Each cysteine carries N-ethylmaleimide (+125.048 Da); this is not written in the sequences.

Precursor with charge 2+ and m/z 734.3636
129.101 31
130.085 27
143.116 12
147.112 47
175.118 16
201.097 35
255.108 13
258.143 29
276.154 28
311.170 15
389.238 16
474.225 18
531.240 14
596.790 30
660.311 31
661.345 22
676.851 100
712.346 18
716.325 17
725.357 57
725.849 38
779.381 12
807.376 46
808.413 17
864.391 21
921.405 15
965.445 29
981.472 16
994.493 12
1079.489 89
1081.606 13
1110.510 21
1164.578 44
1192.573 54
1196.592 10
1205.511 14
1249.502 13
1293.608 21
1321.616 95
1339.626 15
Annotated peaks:
y1-H2O 129.101
y1-NH3 130.085
y1 147.112
b2-NH3 255.108
y2-H2O 258.143
y2 276.154
y3 389.238
b4 474.225
b9-H2O^2 531.240
b10^2 596.790
b5 660.311
y6 661.345
y11^2 676.851
parent-H2O^2 725.357
parent-NH3^2 725.849
a6 779.381
b6 807.376
y7 808.413
b7 864.391
b8 965.445
y8 994.493
b9 1079.489
a10 1164.578
b10 1192.573
y10 1196.592
b11 1321.616
Candidate: DRTTWFGTNLEK, 0.99
Modifications: none | Elemental formula: C65H98N18O21 | Theoretical neutral mass: 1466.7154 Da | Bonds covered: 10 of 11 | Residues the ladder does not order: none

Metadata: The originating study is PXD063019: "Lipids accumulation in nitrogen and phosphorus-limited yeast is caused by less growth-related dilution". The study's record names Yarrowia lipolytica and Rhodotorula toruloides. Experimental condition: strain: IFO0880; material: cells; method: label-free data-dependent acquisition, Orbitrap Fusion Lumos. The digest was prepared with trypsin. Fragment ions were generated by HCD.